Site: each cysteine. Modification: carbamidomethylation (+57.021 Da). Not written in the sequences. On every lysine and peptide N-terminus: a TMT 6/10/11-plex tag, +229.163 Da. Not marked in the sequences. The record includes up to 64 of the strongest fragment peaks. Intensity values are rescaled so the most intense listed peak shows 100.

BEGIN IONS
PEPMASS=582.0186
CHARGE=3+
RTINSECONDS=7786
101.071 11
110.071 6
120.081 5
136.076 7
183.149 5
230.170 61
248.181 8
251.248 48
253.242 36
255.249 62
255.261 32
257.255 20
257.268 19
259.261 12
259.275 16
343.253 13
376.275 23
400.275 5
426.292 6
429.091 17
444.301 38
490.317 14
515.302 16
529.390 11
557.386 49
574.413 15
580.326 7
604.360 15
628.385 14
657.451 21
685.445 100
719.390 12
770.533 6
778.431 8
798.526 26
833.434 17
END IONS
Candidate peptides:
* LTLQLINDNNK (prob. 0.99)
Molecular formula: C71[13C]8H136N18[15N]2O23
Precursor error: +2.5 ppm
Bond coverage: 10 of 10
Order not fixed by the main ion series: none
Peak assignments:
101.071: imm Q
230.170: whole tag
343.253: b1
376.275: y1
426.292: b2-H2O
444.301: b2
490.317: y2
529.390: a3
557.386: b3
604.360: y3
657.451: a4
685.445: b4
719.390: y4
770.533: a5
798.526: b5
833.434: y5

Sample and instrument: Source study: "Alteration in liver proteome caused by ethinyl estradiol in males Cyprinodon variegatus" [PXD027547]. Source organism: Cyprinodon variegatus. Conditions of this sample: run type: fraction series; material: liver; sex: male; TMT mix: 5 ethinyl estradiol 100 ng/L pools and 5 solvent control (DMSO) pools; time: 7 days exposure. For digestion, trypsin was used. Mass spectrometer: LTQ Orbitrap Elite.